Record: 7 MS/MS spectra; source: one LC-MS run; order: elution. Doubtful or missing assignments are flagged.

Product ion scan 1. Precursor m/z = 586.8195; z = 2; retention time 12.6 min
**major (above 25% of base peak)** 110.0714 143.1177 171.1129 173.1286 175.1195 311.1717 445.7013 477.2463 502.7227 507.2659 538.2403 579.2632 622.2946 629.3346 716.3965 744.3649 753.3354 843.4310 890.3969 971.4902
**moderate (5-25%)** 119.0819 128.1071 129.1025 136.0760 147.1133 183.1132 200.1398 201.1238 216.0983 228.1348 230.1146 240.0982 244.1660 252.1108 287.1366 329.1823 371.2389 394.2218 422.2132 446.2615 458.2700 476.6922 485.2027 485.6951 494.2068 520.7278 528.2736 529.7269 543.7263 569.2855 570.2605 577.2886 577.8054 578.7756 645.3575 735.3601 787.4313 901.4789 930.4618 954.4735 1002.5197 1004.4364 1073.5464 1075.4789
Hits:
1. VATNAAAQN[Deamidated]AIK, probability 0.95
Source protein: Talin-2 (Tln2, Q71LX4)
What each peak is: y1 = 147.1133 | y4 = 446.2615 | y6 = 645.3575 | y7 = 716.3965 | y8 = 787.4313 | y8^2 = 394.2218 | y9 = 901.4789 | y10 = 1002.5197 | y11 = 1073.5464 | b2 = 171.1129 | b6 = 528.2736 | y1-H2O = 129.1025 | a2 = 143.1177 | a3 = 244.1660 | prec-H2O^2 = 577.8054

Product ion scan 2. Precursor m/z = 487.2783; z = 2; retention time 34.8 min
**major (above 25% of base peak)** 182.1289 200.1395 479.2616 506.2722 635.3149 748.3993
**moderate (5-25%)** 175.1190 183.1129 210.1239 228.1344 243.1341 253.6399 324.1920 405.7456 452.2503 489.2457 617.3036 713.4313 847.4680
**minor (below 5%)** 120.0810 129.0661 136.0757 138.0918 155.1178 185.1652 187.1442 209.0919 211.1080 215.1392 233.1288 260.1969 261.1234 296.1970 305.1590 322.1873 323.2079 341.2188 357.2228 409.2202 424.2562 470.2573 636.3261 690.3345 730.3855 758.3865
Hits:
1. YPPLNTIR, probability 0.40
What each peak is: y1 = 175.1190 | y6 = 713.4313 | y6^2 = 357.2228 | y7^2 = 405.7456 | b2 = 261.1234 | a2 = 233.1288 | imm Y = 136.0757

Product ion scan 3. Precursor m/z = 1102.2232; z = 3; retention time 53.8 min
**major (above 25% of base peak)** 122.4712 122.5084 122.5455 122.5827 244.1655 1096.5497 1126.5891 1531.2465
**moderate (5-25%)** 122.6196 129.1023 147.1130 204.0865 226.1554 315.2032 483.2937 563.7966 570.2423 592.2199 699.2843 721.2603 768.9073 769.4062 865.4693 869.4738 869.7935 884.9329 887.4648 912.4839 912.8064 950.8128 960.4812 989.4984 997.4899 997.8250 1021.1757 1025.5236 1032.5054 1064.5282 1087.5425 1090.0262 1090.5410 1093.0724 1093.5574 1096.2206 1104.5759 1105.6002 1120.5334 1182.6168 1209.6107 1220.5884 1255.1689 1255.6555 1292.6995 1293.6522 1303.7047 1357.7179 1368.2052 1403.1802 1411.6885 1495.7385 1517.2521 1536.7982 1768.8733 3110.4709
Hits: no peptide assigned

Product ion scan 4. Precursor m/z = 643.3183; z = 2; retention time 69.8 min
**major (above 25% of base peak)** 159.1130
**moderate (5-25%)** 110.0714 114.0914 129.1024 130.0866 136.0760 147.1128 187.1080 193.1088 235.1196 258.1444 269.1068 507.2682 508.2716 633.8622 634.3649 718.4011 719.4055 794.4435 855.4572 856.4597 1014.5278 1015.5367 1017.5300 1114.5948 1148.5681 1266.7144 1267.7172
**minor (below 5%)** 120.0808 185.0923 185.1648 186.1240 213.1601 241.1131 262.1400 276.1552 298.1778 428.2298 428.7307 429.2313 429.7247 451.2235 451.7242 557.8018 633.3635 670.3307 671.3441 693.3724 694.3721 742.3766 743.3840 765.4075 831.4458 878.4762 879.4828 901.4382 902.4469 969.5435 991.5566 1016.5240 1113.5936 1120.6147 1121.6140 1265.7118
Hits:
1. HMWVEDLLDK, probability 0.80
What each peak is: y1 = 147.1128 | y2 = 262.1400 | y7 = 831.4458 | y8 = 1017.5300 | y9 = 1148.5681 | b2 = 269.1068 | y1-H2O = 129.1024 | y1-NH3 = 130.0866 | a2 = 241.1131 | imm H = 110.0714

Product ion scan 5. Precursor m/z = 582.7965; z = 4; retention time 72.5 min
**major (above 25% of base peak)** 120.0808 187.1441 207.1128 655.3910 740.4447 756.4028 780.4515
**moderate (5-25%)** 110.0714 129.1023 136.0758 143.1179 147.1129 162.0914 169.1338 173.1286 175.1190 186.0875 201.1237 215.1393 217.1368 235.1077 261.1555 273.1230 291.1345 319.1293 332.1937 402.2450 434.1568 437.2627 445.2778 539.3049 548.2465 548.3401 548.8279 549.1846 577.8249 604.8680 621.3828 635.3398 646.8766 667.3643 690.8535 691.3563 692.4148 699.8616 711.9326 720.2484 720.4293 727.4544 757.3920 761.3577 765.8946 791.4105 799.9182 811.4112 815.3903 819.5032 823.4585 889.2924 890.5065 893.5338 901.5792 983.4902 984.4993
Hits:
1. [Delta:H(2)C(2)]-EYDDNGEGITIFRPLHLANK, probability 0.90
Source protein: Protein disulfide-isomerase A3 (Pdia3, P27773)
What each peak is: y1 = 147.1129 | y2 = 261.1555 | y3 = 332.1937 | y4 = 445.2778 | y10^2 = 604.8680 | y11^2 = 655.3910 | y11^3 = 437.2627 | y12^2 = 711.9326 | y13^2 = 740.4447 | y16^2 = 890.5065 | b2 = 319.1293 | b3 = 434.1568 | b4 = 549.1846 | b6 = 720.2484 | y1-H2O = 129.1023 | y11-NH3^2 = 646.8766 | b8-NH3 = 889.2924 | a2 = 291.1345 | imm H = 110.0714 | imm F = 120.0808 | imm Y = 136.0758

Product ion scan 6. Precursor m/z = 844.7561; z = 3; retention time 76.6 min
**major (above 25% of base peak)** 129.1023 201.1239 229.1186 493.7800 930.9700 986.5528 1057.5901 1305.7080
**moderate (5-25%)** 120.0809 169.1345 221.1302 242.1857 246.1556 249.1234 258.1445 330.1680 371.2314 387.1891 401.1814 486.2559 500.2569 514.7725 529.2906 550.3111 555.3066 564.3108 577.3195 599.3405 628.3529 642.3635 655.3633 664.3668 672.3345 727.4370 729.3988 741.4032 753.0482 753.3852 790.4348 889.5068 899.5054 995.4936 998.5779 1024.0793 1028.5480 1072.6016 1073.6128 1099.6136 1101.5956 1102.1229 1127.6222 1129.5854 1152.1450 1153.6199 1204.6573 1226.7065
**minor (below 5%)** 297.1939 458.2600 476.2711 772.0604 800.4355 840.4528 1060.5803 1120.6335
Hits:
1. AFGPGLEPTGCIVDRPAEFTIDAR, probability 0.60
What each peak is: y2 = 246.1556 | y17^2 = 930.9700 | y18^2 = 995.4936 | y21^3 = 753.0482 | b7 = 672.3345 | imm F = 120.0809 | y21^3 isotope = 753.3852

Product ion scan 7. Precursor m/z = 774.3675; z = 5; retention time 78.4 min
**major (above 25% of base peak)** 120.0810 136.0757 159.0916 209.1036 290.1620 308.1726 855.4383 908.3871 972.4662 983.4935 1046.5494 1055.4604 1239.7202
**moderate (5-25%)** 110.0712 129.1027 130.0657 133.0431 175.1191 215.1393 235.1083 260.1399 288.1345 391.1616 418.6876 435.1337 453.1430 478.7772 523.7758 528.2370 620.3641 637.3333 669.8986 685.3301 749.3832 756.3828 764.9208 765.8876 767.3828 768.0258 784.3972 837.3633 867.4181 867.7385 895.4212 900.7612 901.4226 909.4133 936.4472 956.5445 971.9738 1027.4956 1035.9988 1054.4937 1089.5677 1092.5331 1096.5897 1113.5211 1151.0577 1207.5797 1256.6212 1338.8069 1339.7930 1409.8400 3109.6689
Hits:
1. AQAHAENN[Deamidated]AFITWNDIQAC[Carbamidomethyl]VDHVNLVVHEEHER, probability 0.45
2. AQAHAEN[Deamidated]NAFITWNDIQAC[Carbamidomethyl]VDHVNLVVHEEHER, probability 0.35
These differ only in where the modification sits.
What each peak is for the leading candidate: y1 = 175.1191 | y6^2 = 418.6876 | y12^2 = 749.3832 | y15^2 = 936.4472 | y16^2 = 971.9738 | y17^2 = 1035.9988 | y18^2 = 1092.5331 | y22^3 = 900.7612 | b8 = 837.3633 | b9 = 908.3871 | b10 = 1055.4604 | b10^2 = 528.2370 | y17-NH3^2 = 1027.4956 | imm H = 110.0712 | imm F = 120.0810 | imm C(cam) = 133.0431 | imm W = 159.0916

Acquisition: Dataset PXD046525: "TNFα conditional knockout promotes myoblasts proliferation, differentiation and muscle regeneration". Derived from Mus musculus. The study asks how loss of TNFα in muscle affects myoblast differentiation and which proteins in the TNFα pathway change. Primary myoblasts from floxed control and TNFα conditional knockout mice were differentiated for 2 days, and their nuclear and cytoplasmic proteins were profiled separately. Digestion of the proteins employed trypsin. The mass spectrometer used was Orbitrap Exploris 480, with HCD as the fragmentation method.